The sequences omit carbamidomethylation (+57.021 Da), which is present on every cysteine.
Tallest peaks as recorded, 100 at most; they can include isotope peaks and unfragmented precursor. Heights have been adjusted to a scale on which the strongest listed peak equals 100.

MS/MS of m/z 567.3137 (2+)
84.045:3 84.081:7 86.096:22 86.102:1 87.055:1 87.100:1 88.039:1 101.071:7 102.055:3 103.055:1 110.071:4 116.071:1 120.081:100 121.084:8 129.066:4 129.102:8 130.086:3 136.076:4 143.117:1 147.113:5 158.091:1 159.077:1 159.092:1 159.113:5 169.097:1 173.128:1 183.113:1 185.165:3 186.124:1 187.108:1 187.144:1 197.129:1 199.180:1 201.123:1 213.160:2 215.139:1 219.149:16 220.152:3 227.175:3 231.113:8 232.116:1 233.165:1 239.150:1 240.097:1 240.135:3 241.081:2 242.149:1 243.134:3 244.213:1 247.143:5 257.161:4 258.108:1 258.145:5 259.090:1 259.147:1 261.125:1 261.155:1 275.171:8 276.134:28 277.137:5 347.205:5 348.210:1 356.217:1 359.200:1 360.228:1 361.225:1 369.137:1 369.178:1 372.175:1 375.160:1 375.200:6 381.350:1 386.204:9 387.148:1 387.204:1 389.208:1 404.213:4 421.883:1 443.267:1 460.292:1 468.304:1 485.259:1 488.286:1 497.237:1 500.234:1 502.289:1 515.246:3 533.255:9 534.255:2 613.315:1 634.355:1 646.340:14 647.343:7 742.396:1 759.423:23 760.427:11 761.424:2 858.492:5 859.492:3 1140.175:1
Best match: GAFVILEEQK
Confidence in the match: confident, 99%
Mods: none | Monoisotopic mass: 1132.6128 Da | Precursor error: +0.0 ppm | Matched intensity: 87% | Bond coverage: 8 of 9 | Protein: UPF0323 lipoprotein HP_0232 (HP_0232, O25018) | Taxon: Helicobacter pylori | Order not fixed by the main ion series: G1-A2
Fragment matches: 84.045 immonium E-H2O | 84.081 immonium K-NH3 | 86.096 immonium L/I | 87.100 immonium L/I iso1 | 101.071 a2+ | 102.055 immonium E | 120.081 immonium F | 121.084 immonium F iso1 | 129.066 b2+ | 129.102 y1-H2O+ | 130.086 y1-NH3+ | 147.113 y1+ | 185.165 int(VI-CO) | 199.180 int(IL-CO) | 213.160 int(VI) | 215.139 int(LE-CO) | 219.149 int(FV-CO) | 220.152 int(FV-CO) iso1 | 227.175 int(IL) | 240.097 int(EQ-H2O) | 241.081 int(EE-H2O) | 243.134 int(LE) | 247.143 int(FV) | 257.161 y2-H2O+ | 258.108 int(EQ) | 258.145 y2-NH3+ | 259.090 int(EE) | 259.147 y2-NH3+ iso1 | 275.171 y2+ | 276.134 b3+ | 277.137 b3+ iso1 | 347.205 a4+ | 348.210 a4+ iso1 | 356.217 int(ILE) | 360.228 int(FVI) | 372.175 int(LEE) | 375.200 b4+ | 386.204 y3-H2O+ | 387.148 int(EEQ) | 387.204 y3-H2O+ iso1 | 404.213 y3+ | 460.292 a5+ | 485.259 int(ILEE) | 488.286 b5+ | 500.234 int(LEEQ) | 515.246 y4-H2O+ | 533.255 y4+ | 534.255 y4+ iso1 | 646.340 y5+ | 647.343 y5+ iso1 | 742.396 y6-NH3+ | 759.423 y6+ | 760.427 y6+ iso1 | 761.424 y6+ iso2 | 858.492 y7+ | 859.492 y7+ iso1

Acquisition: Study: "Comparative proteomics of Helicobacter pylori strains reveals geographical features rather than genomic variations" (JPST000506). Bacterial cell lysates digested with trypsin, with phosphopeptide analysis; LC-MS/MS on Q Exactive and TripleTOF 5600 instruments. Proteins were proteolysed with trypsin.